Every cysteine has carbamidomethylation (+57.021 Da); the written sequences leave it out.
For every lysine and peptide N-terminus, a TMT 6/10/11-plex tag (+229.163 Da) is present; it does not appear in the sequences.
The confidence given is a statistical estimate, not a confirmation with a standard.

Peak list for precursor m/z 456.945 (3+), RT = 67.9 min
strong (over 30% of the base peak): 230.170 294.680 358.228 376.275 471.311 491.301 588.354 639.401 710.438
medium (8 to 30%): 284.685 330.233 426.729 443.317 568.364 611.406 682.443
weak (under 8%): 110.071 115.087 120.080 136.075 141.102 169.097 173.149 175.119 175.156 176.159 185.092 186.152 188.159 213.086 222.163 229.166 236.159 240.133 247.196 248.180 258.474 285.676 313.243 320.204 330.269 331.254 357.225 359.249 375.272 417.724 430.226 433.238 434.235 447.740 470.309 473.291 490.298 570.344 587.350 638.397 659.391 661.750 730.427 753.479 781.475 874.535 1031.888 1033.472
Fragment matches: y1 +K = 376.275, y2 +D = 491.301, y3 +P = 588.354, y3++ = 294.680, y4 +A = 659.391, y5 +A = 730.427, b1 +Q = 358.228, b2 +L = 471.311, b3 +P = 568.364, b4 +A = 639.401, b5 +A = 710.438, b6 +A = 781.475, y1-NH3 = 359.249, y2-H2O = 473.291, y3-H2O = 570.344, y3-H2O++ = 285.676, a1 = 330.233, a2 = 443.317, a4 = 611.406, a5 = 682.443, a6 = 753.479, int PA-CO = 141.102, int PA = 169.097, int PD-CO = 185.092, int PD = 213.086, int PAA = 240.133, cleaved tag = 230.170
Possible sequences:
* QLPAAAPDK (confidence 0.99)
Theoretical neutral mass: 1367.8178 Da | Share of listed intensity explained: 87% | Bonds covered: 8 of 8 | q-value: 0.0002 | Source protein: cAMP-regulated phosphoprotein 19 (Arpp19, P56212) | Residues: 76-84 | Measured neutral mass: 1367.813 Da | Stretches of unproven order: none

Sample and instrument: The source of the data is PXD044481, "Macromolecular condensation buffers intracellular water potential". The origin of the sample is Mus musculus. Lysis in urea, Lys-C/trypsin digestion, TMT10plex labelling, pooled, basic pH reverse-phase fractionation into 18 fractions, nanoLC-MS/MS on Q Exactive Plus, data-dependent acquisition. The sample: material: primary lung fibroblasts; tmt channels: control, hypoosmotic, hyperosmotic, low temperature, high temperature (duplicates) mixed in one run. The digestion used trypsin. Fragment ions were generated by HCD.